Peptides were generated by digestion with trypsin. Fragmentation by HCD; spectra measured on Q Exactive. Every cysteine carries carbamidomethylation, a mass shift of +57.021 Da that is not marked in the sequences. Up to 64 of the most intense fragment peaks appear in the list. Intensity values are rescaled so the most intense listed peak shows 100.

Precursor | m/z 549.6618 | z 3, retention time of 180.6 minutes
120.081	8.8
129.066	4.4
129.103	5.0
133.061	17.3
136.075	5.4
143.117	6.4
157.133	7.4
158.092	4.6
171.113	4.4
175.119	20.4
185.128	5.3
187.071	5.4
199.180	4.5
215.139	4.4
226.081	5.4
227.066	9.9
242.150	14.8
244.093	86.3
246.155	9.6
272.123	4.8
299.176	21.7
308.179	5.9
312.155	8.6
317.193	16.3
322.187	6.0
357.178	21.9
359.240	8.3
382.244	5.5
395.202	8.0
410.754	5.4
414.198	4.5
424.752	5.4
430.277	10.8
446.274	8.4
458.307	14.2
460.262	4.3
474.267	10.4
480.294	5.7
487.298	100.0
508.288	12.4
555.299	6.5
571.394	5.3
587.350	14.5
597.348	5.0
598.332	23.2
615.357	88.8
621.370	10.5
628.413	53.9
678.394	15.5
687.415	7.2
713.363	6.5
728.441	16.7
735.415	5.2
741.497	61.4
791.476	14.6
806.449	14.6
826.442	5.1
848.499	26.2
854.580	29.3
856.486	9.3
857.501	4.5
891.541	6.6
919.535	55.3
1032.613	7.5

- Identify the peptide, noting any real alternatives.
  {"SLGHIIGIGAIQGLAAR": "almost certain"}

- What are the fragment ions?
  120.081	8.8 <none>
129.066	4.4 <internal GA>
129.103	5.0 <none>
133.061	17.3 <none>
136.075	5.4 <none>
143.117	6.4 <internal LG-CO>
157.133	7.4 <internal AI-CO>
158.092	4.6 <y1-NH3>
171.113	4.4 <internal LG>
175.119	20.4 <y1>
185.128	5.3 <internal AI>
187.071	5.4 <none>
199.180	4.5 <none>
215.139	4.4 <none>
226.081	5.4 <none>
227.066	9.9 <none>
242.150	14.8 <internal IQ>
244.093	86.3 <none>
246.155	9.6 <y2>
272.123	4.8 <none>
299.176	21.7 <none>
308.179	5.9 <y6++>
312.155	8.6 <none>
317.193	16.3 <y3>
322.187	6.0 <none>
357.178	21.9 <none>
359.240	8.3 <none>
382.244	5.5 <none>
395.202	8.0 <b4>
410.754	5.4 <none>
414.198	4.5 <none>
424.752	5.4 <b9++>
430.277	10.8 <y4>
446.274	8.4 <none>
458.307	14.2 <none>
460.262	4.3 <none>
474.267	10.4 <none>
480.294	5.7 <a5>
487.298	100.0 <y5>
508.288	12.4 <b5>
555.299	6.5 <none>
571.394	5.3 <none>
587.350	14.5 <none>
597.348	5.0 <none>
598.332	23.2 <y6-NH3>
615.357	88.8 <y6>
621.370	10.5 <b6>
628.413	53.9 <none>
678.394	15.5 <b7>
687.415	7.2 <none>
713.363	6.5 <none>
728.441	16.7 <y7>
735.415	5.2 <none>
741.497	61.4 <none>
791.476	14.6 <b8>
806.449	14.6 <none>
826.442	5.1 <none>
848.499	26.2 <b9>
854.580	29.3 <none>
856.486	9.3 <none>
857.501	4.5 <none>
891.541	6.6 <a10>
919.535	55.3 <b10>
1032.613	7.5 <b11>